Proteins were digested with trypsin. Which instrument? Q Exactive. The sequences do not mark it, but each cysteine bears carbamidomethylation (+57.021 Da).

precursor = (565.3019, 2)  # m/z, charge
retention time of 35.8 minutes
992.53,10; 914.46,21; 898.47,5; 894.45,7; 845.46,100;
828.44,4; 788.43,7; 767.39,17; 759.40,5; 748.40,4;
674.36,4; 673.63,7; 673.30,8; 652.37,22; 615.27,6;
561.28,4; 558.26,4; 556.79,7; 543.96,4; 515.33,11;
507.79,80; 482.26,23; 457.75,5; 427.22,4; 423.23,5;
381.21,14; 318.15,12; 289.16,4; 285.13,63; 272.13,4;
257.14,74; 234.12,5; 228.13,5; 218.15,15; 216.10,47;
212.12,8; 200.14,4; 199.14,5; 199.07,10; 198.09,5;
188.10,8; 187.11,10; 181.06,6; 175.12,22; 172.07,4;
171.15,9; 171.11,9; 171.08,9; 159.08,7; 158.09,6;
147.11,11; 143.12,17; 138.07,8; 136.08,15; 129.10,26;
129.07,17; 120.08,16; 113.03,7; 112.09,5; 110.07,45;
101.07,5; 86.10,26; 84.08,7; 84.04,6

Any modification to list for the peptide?
No reportable modification.

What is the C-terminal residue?
R, that is, arginine.

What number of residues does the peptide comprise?
It has 10 residues.

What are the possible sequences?
DVREDLLGGR
Confidence: high
Alternative assignments: none found

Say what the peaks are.
507.79 -> y9(2+); 86.10 -> imm(L/I); 175.12 -> y1; 515.33 -> y5; 187.11 -> a2; 556.79 -> p-17(2+); 84.04 -> imm(E-18); 615.27 -> b5; 158.09 -> y1-17; 759.40 -> y7; 112.09 -> imm(R-17); 898.47 -> b8; 289.16 -> y3; 272.13 -> y3-17
Likely also present: TNFDGITYAK, 2+, precursor 565.28. Ions: 147.11 -> y1; 216.10 -> b2; 218.15 -> y2; 381.21 -> y3; 482.26 -> y4; 652.37 -> y6; 767.39 -> y7; 914.46 -> y8